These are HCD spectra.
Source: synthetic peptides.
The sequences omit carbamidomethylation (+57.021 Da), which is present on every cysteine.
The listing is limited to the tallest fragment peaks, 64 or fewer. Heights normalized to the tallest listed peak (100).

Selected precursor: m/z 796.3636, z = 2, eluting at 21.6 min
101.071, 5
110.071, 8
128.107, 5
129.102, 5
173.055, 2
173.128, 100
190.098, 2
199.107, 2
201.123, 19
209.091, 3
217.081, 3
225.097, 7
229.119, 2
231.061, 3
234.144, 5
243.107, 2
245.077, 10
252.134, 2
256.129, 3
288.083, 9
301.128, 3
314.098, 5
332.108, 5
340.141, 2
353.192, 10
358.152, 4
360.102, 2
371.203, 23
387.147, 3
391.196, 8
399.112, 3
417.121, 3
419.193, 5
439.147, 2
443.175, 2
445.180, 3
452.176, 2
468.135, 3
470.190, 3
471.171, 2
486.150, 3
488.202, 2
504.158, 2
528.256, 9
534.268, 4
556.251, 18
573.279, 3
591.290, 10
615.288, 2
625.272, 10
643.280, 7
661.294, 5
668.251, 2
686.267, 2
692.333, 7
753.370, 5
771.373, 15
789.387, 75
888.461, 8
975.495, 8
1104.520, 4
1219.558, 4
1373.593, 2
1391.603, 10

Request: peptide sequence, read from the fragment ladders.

The precursor, m/z 796.3636 with charge state 2+, has neutral mass 1590.713 Da.

y ladder as read from the C-terminus, with water plus a proton (19.018) as the base:
y2 234.144: +215.126 = possibly K + S
y3 371.203: +137.059 = H
y4 534.268: +163.065 = Y
y5 591.290: +57.022 = G
y6 692.333: +101.043 = T
y7 789.387: +97.054 = P
y8 888.461: +99.074 = V
y9 975.495: +87.034 = S
y10 1104.520: +129.025 = E
y11 1219.558: +115.038 = D
y13 1391.603: +172.045 = possibly D + G
Mass difference, last y ion to MH+: 200.12 = possibly L/I + S, or T + V

The b series is read from the N-terminus and starts from a proton (1.007):
b2 201.123: +200.116 = possibly L/I + S, or T + V
b? 488.202: +287.079 = residues not identified by this step

So far the sequence reads <200.116><172.045>DESVPTGYH<215.126>, with masses in place of the unread parts.

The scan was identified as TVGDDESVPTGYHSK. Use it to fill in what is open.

200.116 = TV (calculated 200.116)
172.045 = GD (calculated 172.048)
215.126 = SK (calculated 215.127)
Calculated mass 1590.716 Da; observed 1590.713 Da.

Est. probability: 99%
Fragment annotation: y2 +SK = 234.144, y3 +H = 371.203, y4 +Y = 534.268, y5 +G = 591.290, y6 +T = 692.333, y7 +P = 789.387, y8 +V = 888.461, y9 +S = 975.495, y10 +E = 1104.520, y11 +D = 1219.558, y13 +GD = 1391.603, b2 +TV = 201.123, b5 +GDD = 488.202, y1-H2O = 129.102, y3-H2O = 353.192, y5-H2O = 573.279, y7-H2O = 771.373, y13-H2O = 1373.593, b5-H2O = 470.190, b7-H2O = 686.267, a2 = 173.128, int GD = 173.055, int PT = 199.107, int ES = 217.081, int HS = 225.097, int DD = 231.061, int DE = 245.077, int PTG = 256.129, int GDD = 288.083, int YH = 301.128, int DES-H2O = 314.098, int DES = 332.108, int GYH = 358.152, int DDE = 360.102, int GDDE = 417.121, int PTGY = 419.193, int GYHS = 445.180, int PTGYH = 556.251, int PTGYHS = 643.280, H immonium = 110.071